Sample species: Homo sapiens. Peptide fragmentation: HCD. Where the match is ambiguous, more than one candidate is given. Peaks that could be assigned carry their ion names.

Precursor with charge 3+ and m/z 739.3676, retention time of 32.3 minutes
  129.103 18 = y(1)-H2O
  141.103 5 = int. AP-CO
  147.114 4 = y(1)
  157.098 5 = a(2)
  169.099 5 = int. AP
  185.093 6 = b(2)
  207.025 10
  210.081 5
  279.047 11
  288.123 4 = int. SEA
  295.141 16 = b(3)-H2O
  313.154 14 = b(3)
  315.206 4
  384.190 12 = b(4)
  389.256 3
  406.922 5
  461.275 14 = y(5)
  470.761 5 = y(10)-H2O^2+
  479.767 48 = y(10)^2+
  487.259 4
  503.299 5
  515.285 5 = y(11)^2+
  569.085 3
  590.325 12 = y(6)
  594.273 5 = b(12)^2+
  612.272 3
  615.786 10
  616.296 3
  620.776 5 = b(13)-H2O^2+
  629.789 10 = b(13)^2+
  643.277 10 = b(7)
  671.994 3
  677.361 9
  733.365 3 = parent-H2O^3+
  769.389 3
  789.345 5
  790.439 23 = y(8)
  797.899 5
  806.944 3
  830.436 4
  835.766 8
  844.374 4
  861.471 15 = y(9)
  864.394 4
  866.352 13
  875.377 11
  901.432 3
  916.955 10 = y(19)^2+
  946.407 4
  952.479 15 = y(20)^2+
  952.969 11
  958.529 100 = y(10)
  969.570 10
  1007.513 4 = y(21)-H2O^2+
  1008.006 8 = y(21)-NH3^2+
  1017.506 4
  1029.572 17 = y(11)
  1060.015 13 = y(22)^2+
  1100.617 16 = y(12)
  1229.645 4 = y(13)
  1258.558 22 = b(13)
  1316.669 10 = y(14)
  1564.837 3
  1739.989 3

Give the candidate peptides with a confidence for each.
- PSQAGSDEKSEAAPASLEGGSLK | very high

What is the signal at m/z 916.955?
Ion y(19)^2+ is the peak at m/z 916.955: the last 19 residues (GSDEKSEAAPASLEGGSLK), charge 2+.

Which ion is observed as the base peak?
The ion observed at m/z 958.529 is y(10). It represents the last 10 residues (PASLEGGSLK), charge 1+.